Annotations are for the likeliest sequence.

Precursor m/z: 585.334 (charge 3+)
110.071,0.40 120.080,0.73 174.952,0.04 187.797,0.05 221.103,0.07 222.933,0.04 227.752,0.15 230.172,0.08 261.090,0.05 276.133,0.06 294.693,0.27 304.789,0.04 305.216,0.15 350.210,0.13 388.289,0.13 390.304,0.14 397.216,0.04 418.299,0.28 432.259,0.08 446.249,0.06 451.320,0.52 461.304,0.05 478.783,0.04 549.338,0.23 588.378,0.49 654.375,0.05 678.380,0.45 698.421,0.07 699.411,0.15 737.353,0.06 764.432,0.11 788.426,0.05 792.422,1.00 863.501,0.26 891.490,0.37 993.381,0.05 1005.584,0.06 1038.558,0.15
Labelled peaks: 792.42: b_4, 120.08: immonium F, 451.32: y_1, 588.38: y_2, 678.38: b_3, 110.07: immonium H, 891.49: b_5, 418.30: b_1, 294.69: y_2²⁺, 863.50: y_4, 549.34: b_2, 1038.56: b_6, 699.41: y_3-NH3, 305.22: intact tag, 390.30: a_1, 350.21: y_3-NH3²⁺, 764.43: a_4, 432.26: y_4²⁺, 698.42: y_3-H2O, 276.13: int FQ, 261.09: int ME
Call: [+304.2071]-IMENVFQHK[+304.2071], confident
Modifications: a TMTpro tag on the N-terminus and a TMTpro tag on K9
Formula: C67[13C]14H130N16[15N]4O20S
Bond coverage: 8 of 8
Protein: Terminal uridylyltransferase 7 (TUT7, Q5VYS8)
Taxon: Homo sapiens
Observed mass: 1752.980 Da

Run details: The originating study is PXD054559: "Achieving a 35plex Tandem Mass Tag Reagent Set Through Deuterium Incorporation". Source organism: Homo sapiens. Experimental condition: material: cells. The protease here was trypsin. Fragmentation by HCD.